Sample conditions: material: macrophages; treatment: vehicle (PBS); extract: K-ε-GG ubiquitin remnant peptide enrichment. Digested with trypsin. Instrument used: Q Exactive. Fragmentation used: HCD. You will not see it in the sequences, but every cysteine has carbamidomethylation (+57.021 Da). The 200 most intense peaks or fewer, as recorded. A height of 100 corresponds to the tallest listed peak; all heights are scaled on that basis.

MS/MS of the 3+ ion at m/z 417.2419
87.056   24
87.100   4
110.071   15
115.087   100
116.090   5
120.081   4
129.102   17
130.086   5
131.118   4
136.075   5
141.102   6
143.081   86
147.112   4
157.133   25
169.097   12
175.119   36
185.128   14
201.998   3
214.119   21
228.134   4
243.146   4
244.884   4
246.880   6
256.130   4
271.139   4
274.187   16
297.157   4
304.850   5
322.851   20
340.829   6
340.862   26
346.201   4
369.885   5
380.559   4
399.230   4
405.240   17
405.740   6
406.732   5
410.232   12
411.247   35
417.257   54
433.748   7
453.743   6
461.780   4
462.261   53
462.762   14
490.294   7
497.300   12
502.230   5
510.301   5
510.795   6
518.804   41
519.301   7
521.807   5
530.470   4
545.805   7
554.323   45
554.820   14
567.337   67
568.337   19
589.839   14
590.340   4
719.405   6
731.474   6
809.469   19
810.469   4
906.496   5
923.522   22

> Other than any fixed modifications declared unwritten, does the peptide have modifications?
Yep: a diglycine remnant of ubiquitin on K6.

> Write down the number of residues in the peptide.
A total of 11 residues.

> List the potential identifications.
AAALNK(+114.04)GVHVR
Estimated probability: 99%
Also possible: none close

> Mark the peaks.
- a2, 115.087
- b2, 143.081
- y5, 567.337
- y7 2+, 462.261
- y9 2+, 554.323
- y8 2+, 518.804
- y1, 175.119
- y3, 411.247
- AL-CO internal, 157.133
- N immonium, 87.056
- y7, 923.522
- b3, 214.119
- y6, 809.469
- y5 iso1, 568.337
- y6 2+, 405.240
- y2, 274.187
- H immonium, 110.071
- y7 2+ iso1, 462.762
- y10 2+, 589.839
- y9 2+ iso1, 554.820
- AL internal, 185.128
- y9-NH3 2+, 545.805
- y8 2+ iso1, 519.301
- y6 2+ iso1, 405.740
- y7-NH3 2+, 453.743
- a2 iso1, 116.090
- y7-NH3, 906.496
- y9 3+, 369.885
- y10 2+ iso1, 590.340
- y6 iso1, 810.469
- LN internal, 228.134